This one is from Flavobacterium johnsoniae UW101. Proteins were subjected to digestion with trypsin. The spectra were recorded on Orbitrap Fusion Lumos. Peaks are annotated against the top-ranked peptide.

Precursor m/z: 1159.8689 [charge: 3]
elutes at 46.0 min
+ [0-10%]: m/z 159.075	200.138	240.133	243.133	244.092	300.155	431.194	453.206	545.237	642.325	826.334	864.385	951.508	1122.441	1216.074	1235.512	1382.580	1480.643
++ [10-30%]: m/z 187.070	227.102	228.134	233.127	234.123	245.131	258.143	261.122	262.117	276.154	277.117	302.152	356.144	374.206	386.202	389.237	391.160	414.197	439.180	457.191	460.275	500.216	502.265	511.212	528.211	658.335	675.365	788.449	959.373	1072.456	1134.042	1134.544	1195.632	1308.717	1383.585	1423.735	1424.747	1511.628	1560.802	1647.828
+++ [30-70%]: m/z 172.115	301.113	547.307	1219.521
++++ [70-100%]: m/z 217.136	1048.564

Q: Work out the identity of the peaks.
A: 276.154 [y2 +EK] | 389.237 [y3 +L] | 460.275 [y4 +A] | 547.307 [y5 +S] | 675.365 [y6 +Q] | 788.449 [y7 +I] | 951.508 [y8 +Y] | 1048.564 [y9 +P] | 1195.632 [y10 +F] | 1308.717 [y11 +L] | 1423.735 [y12 +D] | 1560.802 [y13 +H] | 1647.828 [y14 +S] | 1134.042 [y19 2+] | 245.131 [b2 +MI] | 302.152 [b3 +G] | 431.194 [b4 +E] | 545.237 [b5 +N] | 258.143 [y2-H2O] | 528.211 [b5-NH3] | 217.136 [a2] | 159.075 [internal SA] | 187.070 [internal GE] | 200.138 [internal NL-CO] | 227.102 [internal PE] | 228.134 [internal NL] | 233.127 [internal YP-CO] | 234.123 [internal NF-CO] | 243.133 [internal LE] | 244.092 [internal EN] | 261.122 [internal YP] | 262.117 [internal NF] | 277.117 [internal FE] | 300.155 [internal IGE] | 301.113 [internal GEN] | 356.144 [internal PEE] | 374.206 [internal PYI] | 391.160 [internal NFE] | 414.197 [internal IGEN] | 453.206 [internal SHDL] | 457.191 [internal PEET] | 502.265 [internal PYIQ] | 1134.544 [y19 2+ isotope] | 1424.747 [y12 isotope]

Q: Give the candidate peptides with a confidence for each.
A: MIGENLNFEYPEETYSHDLFPYIQSALEK
Probability correct: 99%

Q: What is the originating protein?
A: Uncharacterized protein (Fjoh_0278, A5FNA1), residues 292 to 320.